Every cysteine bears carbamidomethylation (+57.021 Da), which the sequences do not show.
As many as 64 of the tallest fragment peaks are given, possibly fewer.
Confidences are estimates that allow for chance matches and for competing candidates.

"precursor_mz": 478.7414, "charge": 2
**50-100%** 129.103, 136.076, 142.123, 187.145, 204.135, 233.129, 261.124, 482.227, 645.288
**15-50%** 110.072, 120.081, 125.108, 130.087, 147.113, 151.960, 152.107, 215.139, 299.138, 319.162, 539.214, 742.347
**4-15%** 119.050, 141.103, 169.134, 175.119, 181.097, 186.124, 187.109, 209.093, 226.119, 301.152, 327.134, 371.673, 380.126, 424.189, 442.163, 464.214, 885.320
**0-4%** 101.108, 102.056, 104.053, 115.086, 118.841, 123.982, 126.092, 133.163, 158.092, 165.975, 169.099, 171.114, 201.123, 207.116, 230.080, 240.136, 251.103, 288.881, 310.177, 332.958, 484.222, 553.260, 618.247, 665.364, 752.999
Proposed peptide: LTPYYDGK
Match confidence: almost certain, 99%
Other possibilities: none found
Mods: none
Formula: C45H65N9O14
Monoisotopic mass: 955.4651 Da
Error: +3.3 ppm
Intensity explained: 74%
Backbone bonds with an ion: 6 of 7
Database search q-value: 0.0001
Precursor neutral mass: 955.468 Da
Residues the ladder does not order: L1-T2
Identified fragments:
- 101.108: immonium K
- 129.103: y1-H2O
- 130.087: y1-NH3
- 136.076: immonium Y
- 147.113: y1
- 186.124: y2-H2O
- 187.109: y2-NH3
- 187.145: a2
- 204.135: y2
- 215.139: b2
- 233.129: int. PY-CO
- 261.124: int. PY
- 299.138: int. YY-CO
- 301.152: y3-H2O
- 319.162: y3
- 327.134: int. YY
- 371.673: y6^2
- 424.189: int. PYY
- 442.163: int. YYD
- 464.214: y4-H2O
- 482.227: y4
- 539.214: int. PYYD
- 645.288: y5
- 742.347: y6

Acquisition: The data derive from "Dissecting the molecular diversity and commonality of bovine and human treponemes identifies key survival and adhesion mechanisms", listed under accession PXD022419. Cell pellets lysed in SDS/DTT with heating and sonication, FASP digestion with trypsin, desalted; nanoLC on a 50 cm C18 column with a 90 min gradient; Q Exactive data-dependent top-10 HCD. Sample details: material: cell pellet. Digestion: trypsin. What were the spectra measured on? Q Exactive.